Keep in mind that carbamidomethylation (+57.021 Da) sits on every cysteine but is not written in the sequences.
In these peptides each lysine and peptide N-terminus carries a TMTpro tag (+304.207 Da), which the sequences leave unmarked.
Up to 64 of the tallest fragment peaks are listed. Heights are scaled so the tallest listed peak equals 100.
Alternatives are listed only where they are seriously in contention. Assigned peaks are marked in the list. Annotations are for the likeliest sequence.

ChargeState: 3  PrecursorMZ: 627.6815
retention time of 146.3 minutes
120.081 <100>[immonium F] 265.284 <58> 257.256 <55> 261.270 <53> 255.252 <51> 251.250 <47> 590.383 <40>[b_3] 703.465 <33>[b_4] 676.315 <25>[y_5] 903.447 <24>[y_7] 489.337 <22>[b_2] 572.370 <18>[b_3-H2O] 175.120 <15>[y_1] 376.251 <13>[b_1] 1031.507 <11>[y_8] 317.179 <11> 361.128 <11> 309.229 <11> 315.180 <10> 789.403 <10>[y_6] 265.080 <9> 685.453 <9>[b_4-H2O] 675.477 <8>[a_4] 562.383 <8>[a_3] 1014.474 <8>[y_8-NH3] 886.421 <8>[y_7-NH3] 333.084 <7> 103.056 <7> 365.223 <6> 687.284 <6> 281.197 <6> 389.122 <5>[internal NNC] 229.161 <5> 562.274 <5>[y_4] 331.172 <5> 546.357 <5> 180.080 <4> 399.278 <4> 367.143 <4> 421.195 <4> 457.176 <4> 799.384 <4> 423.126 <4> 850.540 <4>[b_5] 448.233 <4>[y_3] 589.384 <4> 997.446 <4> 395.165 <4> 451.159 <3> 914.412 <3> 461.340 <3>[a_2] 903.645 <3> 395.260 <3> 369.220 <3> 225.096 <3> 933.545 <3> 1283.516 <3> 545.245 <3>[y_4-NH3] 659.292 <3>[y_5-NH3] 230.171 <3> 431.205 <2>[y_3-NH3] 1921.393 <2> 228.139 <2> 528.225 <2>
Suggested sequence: ALTLFQNINNCLR (confident)
PTMs: only the fixed ones
Elemental formula: C76[13C]7H138N22[15N]2O23S
Theoretical neutral mass: 1880.0263 Da
Precursor mass error: -1.9 ppm
Share of listed intensity explained: 47%
Bond coverage: 11 of 12
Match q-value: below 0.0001
Observed mass: 1880.023 Da
Residues the ladder does not order: C11-L12

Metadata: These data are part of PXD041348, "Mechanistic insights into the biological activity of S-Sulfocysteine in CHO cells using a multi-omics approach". This sample is of Cricetulus griseus origin. The sample: run type: fraction series; strain: CHO-K1 GS; material: cells; extract: tryptic peptides, high pH reversed-phase fraction; fraction: fraction 4. The enzyme used for digestion was trypsin. Acquisition was done on timsTOF Pro.